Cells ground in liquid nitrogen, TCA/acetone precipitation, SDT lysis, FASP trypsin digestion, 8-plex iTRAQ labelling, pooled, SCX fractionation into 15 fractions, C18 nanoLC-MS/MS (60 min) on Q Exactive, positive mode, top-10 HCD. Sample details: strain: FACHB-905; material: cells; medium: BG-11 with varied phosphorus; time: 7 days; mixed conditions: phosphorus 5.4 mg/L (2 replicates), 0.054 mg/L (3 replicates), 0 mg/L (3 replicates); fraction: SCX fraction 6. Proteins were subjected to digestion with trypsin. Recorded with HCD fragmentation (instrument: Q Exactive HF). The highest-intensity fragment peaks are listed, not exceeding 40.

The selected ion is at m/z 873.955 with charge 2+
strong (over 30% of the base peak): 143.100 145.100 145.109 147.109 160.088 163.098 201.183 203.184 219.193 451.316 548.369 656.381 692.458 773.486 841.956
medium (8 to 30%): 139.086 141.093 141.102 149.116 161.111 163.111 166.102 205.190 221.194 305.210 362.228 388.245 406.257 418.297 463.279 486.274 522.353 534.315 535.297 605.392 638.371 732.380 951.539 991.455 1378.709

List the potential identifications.
1. (itraq8)-TGAM(ox)DSGDGIAK(itraq8) (very strong, 99%)

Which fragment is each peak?
451.316 = y1+, 522.353 = y2+, 692.458 = y4+, 951.539 = y7+, 406.257 = b1+, 463.279 = b2+, 534.315 = b3+, 732.380 = b5-CH4SO+, 991.455 = b8-CH4SO+, 841.956 = precursor-CH4SO++, 305.210 = intact tag

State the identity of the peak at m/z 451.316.
For m/z 451.316, the assignment is y1+: the last residue (K), charge 1+.

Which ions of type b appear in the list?
b1, b2 and b3.